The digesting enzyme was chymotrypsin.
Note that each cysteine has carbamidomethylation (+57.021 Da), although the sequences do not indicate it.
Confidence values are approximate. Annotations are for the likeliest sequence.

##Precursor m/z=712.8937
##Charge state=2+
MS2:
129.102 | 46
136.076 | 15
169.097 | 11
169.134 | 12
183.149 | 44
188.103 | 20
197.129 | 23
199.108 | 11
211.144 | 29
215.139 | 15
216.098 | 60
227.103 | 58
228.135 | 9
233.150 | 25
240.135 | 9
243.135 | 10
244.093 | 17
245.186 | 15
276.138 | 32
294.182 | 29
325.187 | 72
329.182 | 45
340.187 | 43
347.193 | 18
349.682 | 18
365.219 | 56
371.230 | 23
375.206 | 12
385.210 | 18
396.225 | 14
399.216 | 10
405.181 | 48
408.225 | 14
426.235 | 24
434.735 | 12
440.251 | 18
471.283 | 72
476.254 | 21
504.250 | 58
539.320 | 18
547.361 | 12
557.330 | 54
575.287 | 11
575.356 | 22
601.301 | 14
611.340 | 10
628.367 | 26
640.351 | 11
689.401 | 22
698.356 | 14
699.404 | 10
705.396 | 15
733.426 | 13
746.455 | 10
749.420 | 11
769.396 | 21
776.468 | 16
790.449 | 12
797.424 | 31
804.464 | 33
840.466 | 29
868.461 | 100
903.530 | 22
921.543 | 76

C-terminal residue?
L/I, leucine or isoleucine.

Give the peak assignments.
868.461 b(8) | 921.543 y(9) | 325.187 internal PIN | 504.250 b(4) | 365.219 internal PPVA | 557.330 y(5) | 405.181 b(3) | 329.182 y(3)-H2O | 804.464 b(8)-CH4SO | 276.138 b(2) | 797.424 b(7) | 840.466 a(8) | 294.182 internal VPP | 628.367 y(6) | 233.150 y(2) | 426.235 internal PINT | 903.530 y(9)-H2O | 575.356 internal PPVAPI | 476.254 a(4) | 349.682 b(6)++ | 539.320 y(5)-H2O | 347.193 y(3) | 440.251 b(4)-CH4SO | 215.139 y(2)-H2O | 698.356 b(6) | 396.225 internal APIN | 601.301 b(5) | 733.426 b(7)-CH4SO | 434.735 b(8)++ | 399.216 b(7)++ | 611.340 y(6)-NH3

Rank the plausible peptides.
M(ox)KEVPPVAPINTL (prob. 0.99)

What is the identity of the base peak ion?
You are looking at b(8) at m/z 868.461, which corresponds to the first 8 residues (MKEVPPVA), charge 1+.

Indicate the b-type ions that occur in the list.
b2, b3, b4, b5, b6, b7 and b8.

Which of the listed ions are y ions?
y2, y3, y5, y6 and y9.

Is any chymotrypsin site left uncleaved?
Zero missed sites.